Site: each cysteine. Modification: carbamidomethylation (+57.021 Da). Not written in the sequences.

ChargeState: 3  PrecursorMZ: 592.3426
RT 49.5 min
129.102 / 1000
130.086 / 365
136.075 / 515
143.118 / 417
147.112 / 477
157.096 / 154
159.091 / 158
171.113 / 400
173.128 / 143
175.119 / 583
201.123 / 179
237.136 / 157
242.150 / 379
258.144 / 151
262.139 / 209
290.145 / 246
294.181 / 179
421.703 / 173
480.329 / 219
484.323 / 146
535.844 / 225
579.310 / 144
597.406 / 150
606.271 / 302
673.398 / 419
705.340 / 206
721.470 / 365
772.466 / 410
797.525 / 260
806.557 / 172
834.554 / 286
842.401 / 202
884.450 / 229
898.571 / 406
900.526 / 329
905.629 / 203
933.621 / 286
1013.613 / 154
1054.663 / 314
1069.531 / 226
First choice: RPLILQLVHVSQEDK
Posterior probability: 0.99
Molecular formula: C79H135N23O23 | Theoretical neutral mass: 1774.0101 Da | Error: -2.3 ppm | Share of listed intensity explained: 47% | Bonds covered: 8 of 14 | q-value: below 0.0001 | Protein's organism: Homo sapiens | Neutral mass: 1774.006 Da | Stretches of unproven order: R1-I4, L5-Q6, S11-E13
Peak labels: 129.102: y1-18, 130.086: y1-17, 147.112: y1, 175.119: b3-18(2+), 237.136: b2-17, 262.139: y2, 421.703: y7(2+), 480.329: b4, 535.844: b9(2+), 606.271: y5, 705.340: y6, 721.470: b6, 806.557: a7, 834.554: b7, 842.401: y7, 905.629: a8, 933.621: b8
Probable second peptide in the scan: KGVTSILPVLR [z=2] - 484.323: y4, 597.406: y5, 797.525: y7, 898.571: y8, 1054.663: y10

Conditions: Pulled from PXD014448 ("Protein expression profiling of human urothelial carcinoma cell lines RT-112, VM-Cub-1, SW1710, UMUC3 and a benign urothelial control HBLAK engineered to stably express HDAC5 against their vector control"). The material is from Homo sapiens. Conditions of this sample: strain: UM-UC-3; material: cultured cells; genotype: empty vector control; health: urothelial carcinoma; medium: DMEM GlutaMAX with 10% fetal calf serum. The digesting enzyme was trypsin. Instrument = Q Exactive; fragmentation = HCD.